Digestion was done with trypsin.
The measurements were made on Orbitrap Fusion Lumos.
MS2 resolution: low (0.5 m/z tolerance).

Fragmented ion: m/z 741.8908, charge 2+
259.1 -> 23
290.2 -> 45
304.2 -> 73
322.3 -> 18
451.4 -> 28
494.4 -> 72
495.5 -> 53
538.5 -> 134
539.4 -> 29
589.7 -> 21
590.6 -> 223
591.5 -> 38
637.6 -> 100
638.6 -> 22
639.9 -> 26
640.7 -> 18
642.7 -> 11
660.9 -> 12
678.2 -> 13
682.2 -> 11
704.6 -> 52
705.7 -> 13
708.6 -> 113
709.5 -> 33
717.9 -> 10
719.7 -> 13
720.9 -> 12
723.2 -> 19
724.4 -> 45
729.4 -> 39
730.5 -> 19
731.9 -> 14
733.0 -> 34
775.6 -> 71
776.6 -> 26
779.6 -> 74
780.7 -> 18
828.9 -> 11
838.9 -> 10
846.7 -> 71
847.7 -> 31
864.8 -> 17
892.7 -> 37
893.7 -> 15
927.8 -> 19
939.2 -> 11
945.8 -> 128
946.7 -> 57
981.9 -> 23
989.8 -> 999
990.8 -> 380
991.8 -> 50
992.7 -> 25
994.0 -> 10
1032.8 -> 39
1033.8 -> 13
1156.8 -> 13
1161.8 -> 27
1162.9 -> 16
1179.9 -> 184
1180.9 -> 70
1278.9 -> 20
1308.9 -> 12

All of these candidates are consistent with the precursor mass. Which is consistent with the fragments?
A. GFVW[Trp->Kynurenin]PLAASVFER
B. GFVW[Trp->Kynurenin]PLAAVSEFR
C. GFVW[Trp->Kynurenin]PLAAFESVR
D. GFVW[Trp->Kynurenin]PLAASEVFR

The answer is B.

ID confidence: fairly high
Interpreted peaks: {"b3+": 304.2, "y3+": 451.4, "b4+": 494.4, "y4+": 538.5, "y4+ 13C": 539.4, "y10++": 590.6, "b5+": 591.5, "y5+": 637.6, "y5+ 13C": 638.6, "b6+": 704.6, "b6+ 13C": 705.7, "y6+": 708.6, "y6+ 13C": 709.5, "b7+": 775.6, "b7+ 13C": 776.6, "y7+": 779.6, "y7+ 13C": 780.7, "b8+": 846.7, "b8+ 13C": 847.7, "y8+": 892.7, "y8+ 13C": 893.7, "b9+": 945.8, "b9+ 13C": 946.7, "y9+": 989.8, "y9+ 13C": 990.8, "b10+": 1032.8, "b10+ 13C": 1033.8, "y10+": 1179.9, "y10+ 13C": 1180.9}